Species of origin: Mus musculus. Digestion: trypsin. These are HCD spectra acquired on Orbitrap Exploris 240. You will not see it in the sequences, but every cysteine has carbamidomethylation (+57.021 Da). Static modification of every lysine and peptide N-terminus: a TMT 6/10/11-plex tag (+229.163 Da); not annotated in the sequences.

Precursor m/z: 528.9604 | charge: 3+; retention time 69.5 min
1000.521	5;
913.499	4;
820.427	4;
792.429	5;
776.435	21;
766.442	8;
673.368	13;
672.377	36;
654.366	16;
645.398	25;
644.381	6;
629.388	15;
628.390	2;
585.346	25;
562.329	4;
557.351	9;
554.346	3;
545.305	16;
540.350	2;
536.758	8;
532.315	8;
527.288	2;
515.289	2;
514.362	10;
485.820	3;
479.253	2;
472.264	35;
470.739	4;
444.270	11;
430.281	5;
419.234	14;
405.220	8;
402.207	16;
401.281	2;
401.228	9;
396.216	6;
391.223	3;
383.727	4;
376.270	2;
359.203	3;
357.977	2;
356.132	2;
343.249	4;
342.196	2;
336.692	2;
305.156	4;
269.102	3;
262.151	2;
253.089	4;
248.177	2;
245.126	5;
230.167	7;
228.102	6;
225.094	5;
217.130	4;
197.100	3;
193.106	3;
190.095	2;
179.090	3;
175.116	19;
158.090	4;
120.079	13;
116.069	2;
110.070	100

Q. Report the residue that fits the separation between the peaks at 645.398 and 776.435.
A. Subtraction gives 131.037, which matches the residue mass of methionine (M) (131.040).

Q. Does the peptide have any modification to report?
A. Nope.

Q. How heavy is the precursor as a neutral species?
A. From (m/z − 1.00728) × 3 we get 1583.859 Da.

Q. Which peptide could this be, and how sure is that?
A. GGGAISHMLLPFR
P(correct): 99%

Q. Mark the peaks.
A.
mz,ion
110.07,immonium H
120.08,immonium F
158.09,y_1-NH3
175.12,y_1
197.10,int SH-CO
225.09,int SH
230.17,cleaved tag
245.13,int ML
269.10,int HM
305.16,y_2-NH3
356.13,int SHM
396.22,b_7-H2O++
401.23,b_3
402.21,y_3-NH3
405.22,b_7++
419.23,y_3
444.27,a_4
470.74,b_8++
472.26,b_4
515.29,y_4-NH3
532.32,y_4
557.35,a_5
585.35,b_5
644.38,a_6
645.40,y_5
654.37,b_6-H2O
672.38,b_6
776.44,y_6
913.50,y_7
1000.52,y_8

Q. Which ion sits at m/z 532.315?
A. That's y_4 at m/z 532.315, in other words the last 4 residues (LPFR), charge 1+.